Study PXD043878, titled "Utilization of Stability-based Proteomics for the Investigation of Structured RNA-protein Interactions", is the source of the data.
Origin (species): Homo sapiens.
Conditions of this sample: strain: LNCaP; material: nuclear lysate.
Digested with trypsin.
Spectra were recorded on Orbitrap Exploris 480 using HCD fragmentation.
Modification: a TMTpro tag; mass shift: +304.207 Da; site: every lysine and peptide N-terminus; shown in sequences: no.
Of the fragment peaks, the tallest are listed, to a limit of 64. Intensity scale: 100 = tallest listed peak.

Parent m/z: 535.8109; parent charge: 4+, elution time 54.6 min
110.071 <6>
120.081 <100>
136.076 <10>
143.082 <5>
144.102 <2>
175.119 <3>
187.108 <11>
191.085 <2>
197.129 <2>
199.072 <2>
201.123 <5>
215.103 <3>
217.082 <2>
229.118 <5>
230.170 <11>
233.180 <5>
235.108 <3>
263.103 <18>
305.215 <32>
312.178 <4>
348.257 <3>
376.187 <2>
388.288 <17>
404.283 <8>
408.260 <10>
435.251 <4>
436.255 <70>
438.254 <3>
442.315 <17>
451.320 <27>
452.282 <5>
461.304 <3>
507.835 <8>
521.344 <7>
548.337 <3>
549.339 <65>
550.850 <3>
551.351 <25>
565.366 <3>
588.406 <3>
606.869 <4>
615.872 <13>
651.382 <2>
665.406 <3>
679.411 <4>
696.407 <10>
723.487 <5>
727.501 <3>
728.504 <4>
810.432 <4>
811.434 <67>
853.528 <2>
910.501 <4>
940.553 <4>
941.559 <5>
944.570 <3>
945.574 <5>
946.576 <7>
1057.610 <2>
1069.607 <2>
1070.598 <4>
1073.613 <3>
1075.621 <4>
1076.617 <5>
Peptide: MIFDVESMKK (confidence 0.99)
Elemental formula: C78[13C]21H165N15[15N]6O25S2
Precursor error: -5.1 ppm
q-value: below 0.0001
Protein's organism: Homo sapiens
Order not fixed by the main ion series: none
Peak identities:
120.081	immonium F
436.255	b1
811.434	b4
549.339	b2
305.215	cleaved tag
451.320	y1
551.351	y4^2
263.103	internal FD
442.315	y2^2
615.872	y5^2
187.108	internal DV-CO
408.260	a1
696.407	b3
507.835	y3^2
521.344	a2
201.123	internal VE-CO
229.118	internal VE
910.501	b5
606.869	y5-H2O^2
215.103	internal DV
665.406	y6^2
235.108	internal FD-CO
199.072	internal ES-H2O
376.187	internal IFD
217.082	internal ES
651.382	internal SMK